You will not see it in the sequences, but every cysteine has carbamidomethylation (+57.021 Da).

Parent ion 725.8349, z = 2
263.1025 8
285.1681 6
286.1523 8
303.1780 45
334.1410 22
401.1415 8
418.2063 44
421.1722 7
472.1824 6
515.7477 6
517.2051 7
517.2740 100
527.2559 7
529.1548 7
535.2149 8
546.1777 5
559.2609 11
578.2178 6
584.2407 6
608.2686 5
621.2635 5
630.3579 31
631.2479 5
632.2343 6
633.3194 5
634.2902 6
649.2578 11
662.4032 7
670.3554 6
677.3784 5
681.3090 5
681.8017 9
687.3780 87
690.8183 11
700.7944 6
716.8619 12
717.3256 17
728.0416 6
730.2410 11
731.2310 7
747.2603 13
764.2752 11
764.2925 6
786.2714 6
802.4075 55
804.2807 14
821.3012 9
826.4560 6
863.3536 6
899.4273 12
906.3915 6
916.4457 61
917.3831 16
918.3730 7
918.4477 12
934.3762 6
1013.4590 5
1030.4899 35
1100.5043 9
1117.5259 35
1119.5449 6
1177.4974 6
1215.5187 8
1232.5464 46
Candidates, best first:
1) AFDSNNDGIVDQR [99%]
Modifications: none | Chemical formula: C59H91N19O24 | Monoisotopic mass: 1449.6484 Da | Mass error: +4.7 ppm | Intensity explained: 81% | Measured neutral mass: 1449.655 Da | Residues whose order the peaks leave open: A1-F2, Q12-R13
Assigned peaks:
  303.1780 y2
  418.2063 y3
  517.2740 y4
  630.3579 y5
  687.3780 y6
  802.4075 y7
  916.4457 y8
  1030.4899 y9
  515.7477 y9 2+
  1117.5259 y10
  559.2609 y10 2+
  1232.5464 y11
  334.1410 b3
  421.1722 b4
  535.2149 b5
  649.2578 b6
  764.2925 b7
  821.3012 b8
  934.3762 b9
  285.1681 y2-H2O
  286.1523 y2-NH3
  670.3554 y6-NH3
  899.4273 y8-NH3
  1013.4590 y9-NH3
  1100.5043 y10-NH3
  1215.5187 y11-NH3
  608.2686 y11-NH3 2+
  681.3090 y12-H2O 2+
  681.8017 y12-NH3 2+
  517.2051 b5-H2O
  631.2479 b6-H2O
  632.2343 b6-NH3
  747.2603 b7-NH3
  804.2807 b8-NH3
  621.2635 a6
  906.3915 a9
  717.3256 prec-NH3 2+
  263.1025 internal FD
  401.1415 internal NNDG

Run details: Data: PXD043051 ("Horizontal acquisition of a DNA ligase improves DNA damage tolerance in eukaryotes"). Organism(s): Adineta vaga. Experimental condition: material: whole animal soluble protein extract. Digestion enzyme: trypsin. Measurements were performed with timsTOF Pro as the instrument.